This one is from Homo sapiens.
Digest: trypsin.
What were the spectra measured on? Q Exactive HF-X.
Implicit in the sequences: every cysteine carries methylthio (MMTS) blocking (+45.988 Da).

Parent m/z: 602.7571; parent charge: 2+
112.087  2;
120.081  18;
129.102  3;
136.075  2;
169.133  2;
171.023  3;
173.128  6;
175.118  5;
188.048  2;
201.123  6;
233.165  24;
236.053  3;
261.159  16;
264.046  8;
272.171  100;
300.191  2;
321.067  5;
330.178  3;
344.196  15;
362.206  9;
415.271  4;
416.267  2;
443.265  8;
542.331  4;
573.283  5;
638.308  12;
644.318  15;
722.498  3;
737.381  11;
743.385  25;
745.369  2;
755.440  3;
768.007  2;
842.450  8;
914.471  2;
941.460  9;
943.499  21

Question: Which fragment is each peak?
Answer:
y1 +R: 175.118
y5: 638.308
y8 +GFV: 941.460
b2 +NC: 264.046
b3 +G: 321.067
a2: 236.053
imm. R-NH3: 112.087
imm. F: 120.081

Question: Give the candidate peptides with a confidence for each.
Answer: NCGFVAFMNR, probability 0.99

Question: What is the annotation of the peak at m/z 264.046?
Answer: The annotation at m/z 264.046 is b2, which stands for the first 2 residues (NC), charge 1+.